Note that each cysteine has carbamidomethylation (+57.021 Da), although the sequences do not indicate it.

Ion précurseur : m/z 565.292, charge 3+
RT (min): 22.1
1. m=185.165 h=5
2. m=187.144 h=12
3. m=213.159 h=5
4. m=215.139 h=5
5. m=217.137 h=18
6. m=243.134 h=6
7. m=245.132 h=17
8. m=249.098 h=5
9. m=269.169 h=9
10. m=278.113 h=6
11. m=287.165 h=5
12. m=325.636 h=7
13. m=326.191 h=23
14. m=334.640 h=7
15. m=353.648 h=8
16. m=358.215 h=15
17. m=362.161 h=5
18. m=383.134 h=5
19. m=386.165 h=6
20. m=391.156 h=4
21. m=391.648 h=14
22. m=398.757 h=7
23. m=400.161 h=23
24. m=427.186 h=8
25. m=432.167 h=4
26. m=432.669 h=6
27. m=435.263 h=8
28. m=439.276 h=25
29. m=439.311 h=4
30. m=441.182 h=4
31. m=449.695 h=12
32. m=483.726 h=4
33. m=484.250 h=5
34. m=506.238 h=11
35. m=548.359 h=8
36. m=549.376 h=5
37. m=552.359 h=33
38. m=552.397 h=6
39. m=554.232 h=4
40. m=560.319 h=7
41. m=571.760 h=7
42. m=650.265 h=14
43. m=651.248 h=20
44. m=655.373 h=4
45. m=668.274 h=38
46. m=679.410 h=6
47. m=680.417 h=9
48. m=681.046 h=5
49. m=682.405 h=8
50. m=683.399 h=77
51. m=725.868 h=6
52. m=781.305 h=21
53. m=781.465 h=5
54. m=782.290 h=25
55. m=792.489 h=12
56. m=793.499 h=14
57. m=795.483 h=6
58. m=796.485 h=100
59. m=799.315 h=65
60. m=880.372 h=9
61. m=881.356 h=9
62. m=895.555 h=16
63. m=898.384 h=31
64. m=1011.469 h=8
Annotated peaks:
mz,ion
269.169,y2
326.191,y3
439.276,y4
552.359,y5
683.399,y6
796.485,y7
895.555,y8
554.232,b5
668.274,b6
334.640,b6²⁺
799.315,b7
400.161,b7²⁺
898.384,b8
449.695,b8²⁺
1011.469,b9
506.238,b9²⁺
571.760,b10²⁺
249.098,b2-NH3
650.265,b6-H2O
651.248,b6-NH3
325.636,b6-H2O²⁺
781.305,b7-H2O
782.290,b7-NH3
391.156,b7-H2O²⁺
391.648,b7-NH3²⁺
880.372,b8-H2O
881.356,b8-NH3
441.182,b8-NH3²⁺
185.165,internal-VI-CO
213.159,internal-VI
217.137,internal-IM-CO
245.132,internal-IM
358.215,internal-IML
Candidate peptides:
1. QHSNSNMVIMLIGNK[Label:13C(6)15N(2)] 99%
Cleavages seen: 9 of 14
Organism: Homo sapiens
Observed mass: 1692.854 Da
Stretches of unproven order: Q1-S5, N14-K15

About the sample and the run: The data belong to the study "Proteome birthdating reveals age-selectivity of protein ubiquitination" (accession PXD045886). Sample organism: Homo sapiens. Protein cleavage by trypsin. Spectra were acquired by HCD fragmentation; the instrument was Orbitrap Fusion Lumos.